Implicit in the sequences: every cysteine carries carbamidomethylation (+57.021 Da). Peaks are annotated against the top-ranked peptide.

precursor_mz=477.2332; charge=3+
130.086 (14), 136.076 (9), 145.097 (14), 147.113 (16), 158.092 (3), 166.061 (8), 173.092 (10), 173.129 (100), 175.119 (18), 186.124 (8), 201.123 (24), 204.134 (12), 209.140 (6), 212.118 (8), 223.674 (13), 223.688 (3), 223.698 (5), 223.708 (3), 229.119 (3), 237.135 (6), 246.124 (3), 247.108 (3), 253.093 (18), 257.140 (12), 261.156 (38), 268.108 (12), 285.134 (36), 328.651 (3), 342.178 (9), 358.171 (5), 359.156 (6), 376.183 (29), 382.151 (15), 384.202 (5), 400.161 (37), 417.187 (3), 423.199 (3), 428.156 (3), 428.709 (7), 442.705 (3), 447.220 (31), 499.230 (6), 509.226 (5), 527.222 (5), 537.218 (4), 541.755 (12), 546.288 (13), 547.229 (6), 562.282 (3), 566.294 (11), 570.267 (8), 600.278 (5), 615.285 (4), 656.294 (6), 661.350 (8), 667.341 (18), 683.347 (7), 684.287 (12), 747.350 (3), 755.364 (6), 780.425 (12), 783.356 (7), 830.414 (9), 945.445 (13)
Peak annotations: 147.11 is y1+, 204.13 is y2+, 261.16 is y3+, 376.18 is y4+, 447.22 is y5+, 546.29 is y6+, 683.35 is y7+, 342.18 is y7++, 830.41 is y8+, 945.45 is y9+, 541.76 is y10++, 615.29 is y11++, 201.12 is b2+, 600.28 is b5+, 747.35 is b6+, 442.71 is b7++, 130.09 is y1-NH3+, 186.12 is y2-H2O+, 358.17 is y4-H2O+, 359.16 is y4-NH3+, 173.13 is a2+, 209.14 is internal HV-CO, 237.14 is internal HV, 253.09 is internal HD, 257.14 is internal FH-CO, 285.13 is internal FH, 384.20 is internal VFH, 400.16 is internal FHD, 423.20 is internal HVAN(+0.98), 499.23 is internal VFHD, 537.22 is internal HDFH, 547.23 is internal FHDF
First choice: TVFHDFHVAN(+0.98)GGK - secure
Chemical formula: C65H92N18O19
Theoretical neutral mass: 1428.6786 Da
Bonds covered: 11 of 12
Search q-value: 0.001
Order not shown by the fragments: T1-V2

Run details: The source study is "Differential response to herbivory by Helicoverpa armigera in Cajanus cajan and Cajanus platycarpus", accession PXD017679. organism=Cajanus cajan. Experimental condition: material: leaf. Proteolysis was carried out with trypsin. Analysis was carried out on Q Exactive HF.